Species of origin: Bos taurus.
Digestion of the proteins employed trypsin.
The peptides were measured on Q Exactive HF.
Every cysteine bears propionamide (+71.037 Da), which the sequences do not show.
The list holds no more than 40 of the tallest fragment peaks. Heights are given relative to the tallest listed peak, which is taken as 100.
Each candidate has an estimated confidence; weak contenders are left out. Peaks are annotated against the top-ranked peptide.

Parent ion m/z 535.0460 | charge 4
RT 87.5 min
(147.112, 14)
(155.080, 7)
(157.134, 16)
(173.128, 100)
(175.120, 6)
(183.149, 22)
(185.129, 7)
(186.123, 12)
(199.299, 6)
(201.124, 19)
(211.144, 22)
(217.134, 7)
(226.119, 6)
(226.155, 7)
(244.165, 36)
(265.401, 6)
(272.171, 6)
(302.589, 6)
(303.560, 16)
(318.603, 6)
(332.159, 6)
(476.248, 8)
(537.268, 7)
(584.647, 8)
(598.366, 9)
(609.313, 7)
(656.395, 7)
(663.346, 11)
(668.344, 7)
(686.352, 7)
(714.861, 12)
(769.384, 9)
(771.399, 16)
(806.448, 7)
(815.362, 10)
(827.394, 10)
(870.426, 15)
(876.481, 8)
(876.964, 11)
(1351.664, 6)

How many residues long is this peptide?
21 residues in total.

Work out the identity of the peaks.
- y1 +K, 147.11
- y2 +P, 244.17
- y6, 668.34
- y7 +T, 769.38
- y8 +T, 870.43
- y11++ +FSL, 609.31
- y13++ +GP, 686.35
- y14++ +G, 714.86
- y15++ +L, 771.40
- y17++ +PL, 876.48
- y17+++, 584.65
- b2 +SI, 201.12
- y2-H2O, 226.16
- a2, 173.13
- internal-GP, 155.08
- internal-PL-CO, 183.15
- internal-GK, 186.12
- internal-PL, 211.14
- internal-PFS, 332.16

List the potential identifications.
SIGKPLLGGPFSLTTHTGEPK
ID confidence: 99%

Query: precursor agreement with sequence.
The calculated m/z equals 535.0468; accordingly, the error equals -1.4 ppm.